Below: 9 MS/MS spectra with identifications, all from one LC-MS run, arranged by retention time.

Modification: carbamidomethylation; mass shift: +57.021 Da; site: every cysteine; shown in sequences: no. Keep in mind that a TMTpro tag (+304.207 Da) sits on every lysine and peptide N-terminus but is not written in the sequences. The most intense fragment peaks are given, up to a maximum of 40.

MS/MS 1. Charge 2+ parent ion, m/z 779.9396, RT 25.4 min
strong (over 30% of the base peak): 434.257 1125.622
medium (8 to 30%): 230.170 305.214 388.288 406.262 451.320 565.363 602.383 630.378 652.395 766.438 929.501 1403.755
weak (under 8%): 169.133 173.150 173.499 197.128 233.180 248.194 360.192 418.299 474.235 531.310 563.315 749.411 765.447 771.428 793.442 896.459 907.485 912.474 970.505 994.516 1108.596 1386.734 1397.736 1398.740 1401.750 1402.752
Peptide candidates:
  EPVYNSNK - 99%
Chemical formula: C57[13C]14H113N13[15N]4O21
Theoretical neutral mass: 1557.8648 Da
Precursor mass error: -0.1 ppm
Protein: Rho GTPase-activating protein 26 (Arhgap26, A0A8I6APL5)
Order not shown by the fragments: none
Fragment assignments:
169.133 → internal-PV-CO
197.128 → internal-PV
305.214 → cleaved tag
360.192 → internal-PVY
406.262 → a1
434.257 → b1
451.320 → y1
474.235 → internal-PVYN
531.310 → b2
563.315 → y7 2+
565.363 → y2
602.383 → a3
630.378 → b3
652.395 → y3
749.411 → y4-NH3
765.447 → a4
766.438 → y4
771.428 → parent-NH3 2+
793.442 → b4
907.485 → b5
912.474 → y5-NH3
929.501 → y5
994.516 → b6
1108.596 → y7-NH3
1125.622 → y7

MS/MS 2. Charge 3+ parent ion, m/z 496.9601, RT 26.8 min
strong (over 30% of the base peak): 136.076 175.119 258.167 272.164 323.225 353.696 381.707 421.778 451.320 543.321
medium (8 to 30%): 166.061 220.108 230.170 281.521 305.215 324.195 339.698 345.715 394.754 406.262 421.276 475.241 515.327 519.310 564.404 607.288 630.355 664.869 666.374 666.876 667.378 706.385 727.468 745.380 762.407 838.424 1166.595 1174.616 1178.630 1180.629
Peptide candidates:
  RGEDYLK - 95%
Chemical formula: C54[13C]14H111N13[15N]4O19
Theoretical neutral mass: 1487.8593 Da
Precursor mass error: -0.6 ppm
Protein: Kelch-like protein 22 (Klhl22, D3ZZC3)
Order not shown by the fragments: R1-E3
Fragment assignments:
136.076 → immonium Y
305.215 → cleaved tag
324.195 → b3 2+
381.707 → b4 2+
451.320 → y1
564.404 → y2
630.355 → b3-NH3
727.468 → y3
745.380 → b4-NH3
762.407 → b4

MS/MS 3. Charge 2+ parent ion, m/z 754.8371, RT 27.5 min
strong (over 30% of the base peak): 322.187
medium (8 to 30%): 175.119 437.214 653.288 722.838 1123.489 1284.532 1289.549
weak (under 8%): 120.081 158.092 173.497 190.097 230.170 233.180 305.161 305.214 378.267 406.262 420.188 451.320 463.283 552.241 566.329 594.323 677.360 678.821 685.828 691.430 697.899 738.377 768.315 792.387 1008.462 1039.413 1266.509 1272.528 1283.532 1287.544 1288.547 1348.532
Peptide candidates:
  TGMM[Oxidation]DTDDFR - 95%
Chemical formula: C55[13C]7H98N14[15N]2O23S2
Theoretical neutral mass: 1507.6608 Da
Precursor mass error: -0.7 ppm
Protein: Actinin, alpha 1 (Actn1, Q6T487)
Order not shown by the fragments: none
Fragment assignments:
120.081 → immonium F
158.092 → y1-NH3
175.119 → y1
305.161 → y2-NH3
305.214 → cleaved tag
322.187 → y2
378.267 → a1
406.262 → b1
420.188 → y3-NH3
437.214 → y3
463.283 → b2
552.241 → y4
566.329 → a3
594.323 → b3
653.288 → y5
677.360 → b4-CH4SO
722.838 → parent-CH4SO 2+
768.315 → y6
792.387 → b5-CH4SO
1008.462 → b7-CH4SO
1039.413 → y9-CH4SO
1123.489 → b8-CH4SO

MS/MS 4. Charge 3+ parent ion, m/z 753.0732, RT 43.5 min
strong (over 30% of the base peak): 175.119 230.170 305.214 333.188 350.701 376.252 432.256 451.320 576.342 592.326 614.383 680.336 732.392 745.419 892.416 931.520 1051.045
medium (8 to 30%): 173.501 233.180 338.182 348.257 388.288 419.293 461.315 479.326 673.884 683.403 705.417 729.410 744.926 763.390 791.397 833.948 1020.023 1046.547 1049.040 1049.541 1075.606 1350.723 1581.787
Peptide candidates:
  ATDNGLGKPDFAEASR - 90%
Chemical formula: C85[13C]14H159N23[15N]4O32
Theoretical neutral mass: 2256.1996 Da
Precursor mass error: -0.8 ppm
Protein: Potassium voltage-gated channel subfamily A member 6 (Kcna6, P17659)
Order not shown by the fragments: T2-D3, N4-G5, L6-K8, P9-D10, F11-E13, A14-S15
Fragment assignments:
175.119 → y1
305.214 → cleaved tag
333.188 → y3
348.257 → a1
376.252 → b1
592.326 → b3
680.336 → y6
683.403 → b8 2+
763.390 → b5
892.416 → y8

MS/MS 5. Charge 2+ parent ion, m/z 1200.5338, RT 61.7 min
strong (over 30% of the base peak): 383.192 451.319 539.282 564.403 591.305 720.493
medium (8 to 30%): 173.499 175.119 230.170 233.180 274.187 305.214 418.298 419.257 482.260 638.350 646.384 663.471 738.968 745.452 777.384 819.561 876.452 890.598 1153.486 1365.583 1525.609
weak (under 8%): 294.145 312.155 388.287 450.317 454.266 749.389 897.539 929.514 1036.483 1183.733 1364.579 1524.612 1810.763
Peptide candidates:
  NGDWVCPNPSCGNMNFAR - 90%
Chemical formula: C94[13C]7H151N29[15N]2O31S3
Theoretical neutral mass: 2399.0530 Da
Precursor mass error: +0.0 ppm
Protein: TATA-box binding protein associated factor 15 (Taf15, B2RYG5)
Order not shown by the fragments: G2-D3, P7-N8, P9-A17
Fragment assignments:
175.119 → y1
305.214 → cleaved tag
419.257 → b1
591.305 → b3
749.389 → a4
777.384 → b4
876.452 → b5
1036.483 → b6
1153.486 → y10
1364.579 → y12
1524.612 → y13
1525.609 → y13 M+1

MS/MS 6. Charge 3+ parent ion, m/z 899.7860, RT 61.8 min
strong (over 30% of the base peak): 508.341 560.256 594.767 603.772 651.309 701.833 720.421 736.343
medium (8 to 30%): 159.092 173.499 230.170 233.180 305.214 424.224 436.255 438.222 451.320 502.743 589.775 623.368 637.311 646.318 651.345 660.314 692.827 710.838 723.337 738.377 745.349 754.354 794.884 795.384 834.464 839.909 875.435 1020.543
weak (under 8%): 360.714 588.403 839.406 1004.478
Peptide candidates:
  MSQSHEDSLTSVAWNPDGK - 99%
Chemical formula: C103[13C]14H183N27[15N]4O39S
Theoretical neutral mass: 2696.3361 Da
Precursor mass error: +0.0 ppm
Protein: WD repeat-containing protein 26 (Wdr26, F1LTR1)
Order not shown by the fragments: S2-Q3, V12-A13
Fragment assignments:
159.092 → immonium W
305.214 → cleaved tag
360.714 → y4 2+
436.255 → b1
438.222 → b5 2+
451.320 → y1
502.743 → b6 2+
508.341 → y2
560.256 → b7 2+
594.767 → b8-H2O 2+
603.772 → b8 2+
623.368 → y3
651.309 → b9-H2O 2+
651.345 → b3
660.314 → b9 2+
701.833 → b10-H2O 2+
710.838 → b10 2+
720.421 → y4
738.377 → b4
745.349 → b11-H2O 2+
754.354 → b11 2+
794.884 → b12-H2O 2+
795.384 → b12-H2O 2+ M+1
834.464 → y5
839.406 → b13 2+
839.909 → b13 2+ M+1
875.435 → b5
1004.478 → b6
1020.543 → y6

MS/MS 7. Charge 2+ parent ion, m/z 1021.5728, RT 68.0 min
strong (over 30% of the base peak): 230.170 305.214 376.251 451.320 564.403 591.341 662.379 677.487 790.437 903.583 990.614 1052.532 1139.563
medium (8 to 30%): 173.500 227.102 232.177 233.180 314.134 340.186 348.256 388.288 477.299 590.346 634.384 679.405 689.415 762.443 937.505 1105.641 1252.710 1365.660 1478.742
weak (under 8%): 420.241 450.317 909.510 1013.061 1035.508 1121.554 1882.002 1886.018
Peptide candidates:
  ATNAQFDSPEILK - 99%
Chemical formula: C79[13C]14H150N18[15N]4O28
Theoretical neutral mass: 2041.1341 Da
Precursor mass error: -1.5 ppm
Protein: Tubulin gamma complex component 3 (Tubgcp3, A0A8I6GLP6)
Order not shown by the fragments: P9-E10
Fragment assignments:
227.102 → internal-PE
305.214 → cleaved tag
314.134 → internal-SPE
340.186 → internal-PEI
348.256 → a1
376.251 → b1
451.320 → y1
477.299 → b2
564.403 → y2
591.341 → b3
634.384 → a4
662.379 → b4
677.487 → y3
762.443 → a5
790.437 → b5
903.583 → y5
909.510 → a6
937.505 → b6
990.614 → y6
1013.061 → parent-NH3 2+
1035.508 → b7-NH3
1052.532 → b7
1105.641 → y7
1121.554 → b8-H2O
1139.563 → b8
1252.710 → y8
1365.660 → b10
1478.742 → b11

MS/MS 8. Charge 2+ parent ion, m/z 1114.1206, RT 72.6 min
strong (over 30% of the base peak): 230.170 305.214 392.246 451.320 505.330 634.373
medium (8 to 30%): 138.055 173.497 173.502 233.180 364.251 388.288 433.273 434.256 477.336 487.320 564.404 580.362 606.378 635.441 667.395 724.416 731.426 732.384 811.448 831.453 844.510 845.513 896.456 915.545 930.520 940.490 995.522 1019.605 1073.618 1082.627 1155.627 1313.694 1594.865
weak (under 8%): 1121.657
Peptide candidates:
  SLEPIASATLESGSEK - 99%
Chemical formula: C84[13C]14H165N19[15N]4O34
Theoretical neutral mass: 2226.2240 Da
Precursor mass error: +1.2 ppm
Order not shown by the fragments: S7-A8, T9-L10
Fragment assignments:
305.214 → cleaved tag
364.251 → a1
392.246 → b1
451.320 → y1
477.336 → a2
487.320 → b2-H2O
505.330 → b2
580.362 → y2
606.378 → a3
634.373 → b3
667.395 → y3
724.416 → y4
731.426 → b4
811.448 → y5
844.510 → b5
845.513 → b5 M+1
915.545 → b6
940.490 → y6
1073.618 → b8

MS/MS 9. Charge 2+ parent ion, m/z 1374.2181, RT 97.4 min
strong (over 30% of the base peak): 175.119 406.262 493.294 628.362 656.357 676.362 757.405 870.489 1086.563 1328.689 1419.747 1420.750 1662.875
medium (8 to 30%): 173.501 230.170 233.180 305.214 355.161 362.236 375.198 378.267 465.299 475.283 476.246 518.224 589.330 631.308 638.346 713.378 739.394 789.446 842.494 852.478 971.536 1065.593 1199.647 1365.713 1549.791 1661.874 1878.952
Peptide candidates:
  TSYTLTDLEPGAEYIISITAER - 99%
Chemical formula: C116[13C]7H196N26[15N]2O42
Theoretical neutral mass: 2746.4237 Da
Precursor mass error: -0.8 ppm
Protein: Tenascin-R (Tnr, Q05546)
Order not shown by the fragments: P10-E13, Y14-I15, A20-E21
Fragment assignments:
175.119 → y1
305.214 → cleaved tag
355.161 → internal-EPGA
375.198 → y3
378.267 → a1
406.262 → b1
465.299 → a2
475.283 → b2-H2O
476.246 → y4
493.294 → b2
518.224 → internal-PGAEY
589.330 → y5
628.362 → a3
631.308 → internal-PGAEYI
638.346 → b3-H2O
656.357 → b3
676.362 → y6
739.394 → b4-H2O
757.405 → b4
789.446 → y7
842.494 → a5
852.478 → b5-H2O
870.489 → b5
971.536 → b6
1065.593 → y9
1086.563 → b7
1199.647 → b8
1328.689 → b9
1365.713 → parent-NH3 2+
1419.747 → y13
1420.750 → y13 M+1
1661.874 → y15

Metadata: The sample was prepared from Rattus norvegicus. The sample: material: whole brain. The sample was digested using trypsin. The fragmentation method was HCD, and the measurements were made on Orbitrap Fusion.